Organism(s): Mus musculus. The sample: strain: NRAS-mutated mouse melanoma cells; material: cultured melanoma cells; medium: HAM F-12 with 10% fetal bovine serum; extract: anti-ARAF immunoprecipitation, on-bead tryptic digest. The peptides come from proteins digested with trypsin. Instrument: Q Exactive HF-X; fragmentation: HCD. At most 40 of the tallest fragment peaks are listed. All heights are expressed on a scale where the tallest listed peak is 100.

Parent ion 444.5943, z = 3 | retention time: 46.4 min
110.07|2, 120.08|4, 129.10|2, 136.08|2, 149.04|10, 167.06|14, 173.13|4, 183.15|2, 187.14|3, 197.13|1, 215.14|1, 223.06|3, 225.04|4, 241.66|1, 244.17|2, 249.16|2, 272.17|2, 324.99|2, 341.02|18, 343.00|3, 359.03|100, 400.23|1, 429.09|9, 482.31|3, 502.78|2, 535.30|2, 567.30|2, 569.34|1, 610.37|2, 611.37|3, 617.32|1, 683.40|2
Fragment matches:
mz,ion
244.17,y2
683.40,y7
502.78,y10++
215.14,b2
129.10,y1-H2O
249.16,y5-H2O++
569.34,y6-NH3
197.13,b2-H2O
400.23,b8-H2O++
187.14,a2
110.07,H immonium
Interpretation: ITLPSHPALGTPK
Confidence in the match: 90%
Modifications: none; Calculated mass: 1330.7609 Da; Precursor mass error: +0.1 ppm; Bonds covered: 4 of 12; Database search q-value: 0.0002; Protein: Histone deacetylase complex subunit SAP130 (Sap130, Q8BIH0); Protein positions: 319-331; Species: Mus musculus; Neutral mass: 1330.761 Da